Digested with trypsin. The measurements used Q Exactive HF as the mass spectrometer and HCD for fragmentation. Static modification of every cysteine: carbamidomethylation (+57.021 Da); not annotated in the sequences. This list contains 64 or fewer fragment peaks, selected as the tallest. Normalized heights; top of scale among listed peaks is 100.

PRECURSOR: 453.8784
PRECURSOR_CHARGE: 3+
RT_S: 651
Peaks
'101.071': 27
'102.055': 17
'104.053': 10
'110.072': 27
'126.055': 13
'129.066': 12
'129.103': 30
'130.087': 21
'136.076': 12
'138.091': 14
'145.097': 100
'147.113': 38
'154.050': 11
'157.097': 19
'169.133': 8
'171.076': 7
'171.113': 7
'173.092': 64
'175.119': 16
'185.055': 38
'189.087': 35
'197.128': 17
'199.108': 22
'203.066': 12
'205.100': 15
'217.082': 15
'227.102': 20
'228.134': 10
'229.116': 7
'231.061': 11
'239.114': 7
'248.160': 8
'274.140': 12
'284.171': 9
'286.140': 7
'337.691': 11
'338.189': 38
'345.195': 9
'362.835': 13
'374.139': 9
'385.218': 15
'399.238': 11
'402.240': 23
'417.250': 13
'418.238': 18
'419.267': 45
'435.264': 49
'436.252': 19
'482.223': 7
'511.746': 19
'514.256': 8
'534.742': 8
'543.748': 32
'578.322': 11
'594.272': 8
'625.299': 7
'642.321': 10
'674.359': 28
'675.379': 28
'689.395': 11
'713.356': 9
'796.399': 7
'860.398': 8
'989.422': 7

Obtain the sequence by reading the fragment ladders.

The precursor sits at m/z 453.8784 with charge 3+, so the neutral mass is 1358.613 Da.

y series, reading in from the C-terminus, initial value water plus a proton (19.018):
y1 147.113: +128.095 = K
y2 284.171: +137.058 = H
y3 385.218: +101.047 = T
y4 514.256: +129.038 = E
y5 642.321: +128.065 = Q
y6 713.356: +71.035 = A
y7 860.398: +147.042 = M(+15.99)
MH+ minus the last y ion: 499.22 = a gap that this step does not resolve

From a start of one proton (1.007), the b ions read from the N-terminal end:
b2 173.092: +172.085 = tentatively A + T, order unknown
b3 274.140: +101.048 = T

b 274.140 plus y 860.398 differs from the neutral mass plus two protons by 226.09 = tentatively E + P, order unknown

Together the steps give [172.085]T[226.09]M[Oxidation]AQETHK, with each open stretch written as its mass.

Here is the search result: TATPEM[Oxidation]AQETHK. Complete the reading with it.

TA accounts for the 172.085 gap (calc. 172.085).
PE accounts for the 226.09 gap (calc. 226.095).
Whole peptide: calculated 1358.614 Da, measured 1358.613.

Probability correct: 99%
Ion assignments: 101.071: immonium Q | 102.055: immonium E | 104.053: immonium M | 110.072: immonium H | 129.103: y1-H2O | 130.087: y1-NH3 | 145.097: a2 | 147.113: y1 | 173.092: b2 | 274.140: b3 | 284.171: y2 | 362.835: y9^3+ | 374.139: PEM[Oxidation] internal | 385.218: y3 | 482.223: b5-H2O | 511.746: y9-CH4SO^2+ | 514.256: y4 | 534.742: y9-H2O^2+ | 543.748: y9^2+ | 594.272: y10^2+ | 625.299: y5-NH3 | 642.321: y5 | 713.356: y6 | 796.399: y7-CH4SO | 860.398: y7